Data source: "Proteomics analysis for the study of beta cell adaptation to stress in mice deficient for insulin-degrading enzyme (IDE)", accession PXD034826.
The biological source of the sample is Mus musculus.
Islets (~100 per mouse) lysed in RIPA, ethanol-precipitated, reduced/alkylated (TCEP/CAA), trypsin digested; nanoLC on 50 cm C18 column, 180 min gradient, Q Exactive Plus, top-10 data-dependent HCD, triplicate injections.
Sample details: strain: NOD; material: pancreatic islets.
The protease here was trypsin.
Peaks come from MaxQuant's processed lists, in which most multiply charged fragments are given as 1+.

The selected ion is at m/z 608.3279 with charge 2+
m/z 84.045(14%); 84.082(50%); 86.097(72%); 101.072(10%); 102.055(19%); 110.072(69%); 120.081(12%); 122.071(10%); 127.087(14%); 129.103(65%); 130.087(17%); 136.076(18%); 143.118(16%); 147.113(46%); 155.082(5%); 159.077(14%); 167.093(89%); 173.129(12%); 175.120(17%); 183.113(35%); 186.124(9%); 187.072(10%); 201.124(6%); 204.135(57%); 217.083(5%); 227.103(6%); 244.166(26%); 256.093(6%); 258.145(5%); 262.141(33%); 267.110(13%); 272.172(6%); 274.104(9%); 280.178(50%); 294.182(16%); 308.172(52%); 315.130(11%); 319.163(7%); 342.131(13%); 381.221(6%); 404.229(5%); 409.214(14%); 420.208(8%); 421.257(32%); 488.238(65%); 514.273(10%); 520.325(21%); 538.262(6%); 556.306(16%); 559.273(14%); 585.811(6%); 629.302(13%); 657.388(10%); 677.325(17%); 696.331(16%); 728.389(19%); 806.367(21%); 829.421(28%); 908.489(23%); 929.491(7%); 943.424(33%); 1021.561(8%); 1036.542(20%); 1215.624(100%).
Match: H(cam)LLVHAPEDK
Confidence: low, 55%
Competing matches: (cam)-HLLVHAPEDK [very low, 35%]
Localization is not certain.
From protein: ATP-citrate synthase (Acly, Q91V92) | Protein positions: 168-177 | Neutral mass: 1214.641 Da
Assigned peaks (best match): 147.113 -> y1+, 262.141 -> y2+, 488.238 -> y4+, 559.273 -> y5+, 696.331 -> y6+, 908.489 -> y8+, 1021.561 -> y9+, 308.172 -> b2+, 421.257 -> b3+, 520.325 -> b4+, 657.388 -> b5+, 129.103 -> y1-H2O+, 130.087 -> y1-NH3+, 404.229 -> b7-H2O++, 167.093 -> a1+, 280.178 -> a2+, 227.103 -> internal PE, 342.131 -> internal PED, 84.045 -> imm E-H2O, 84.082 -> imm K-NH3, 86.097 -> imm L/I, 102.055 -> imm E, 110.072 -> imm H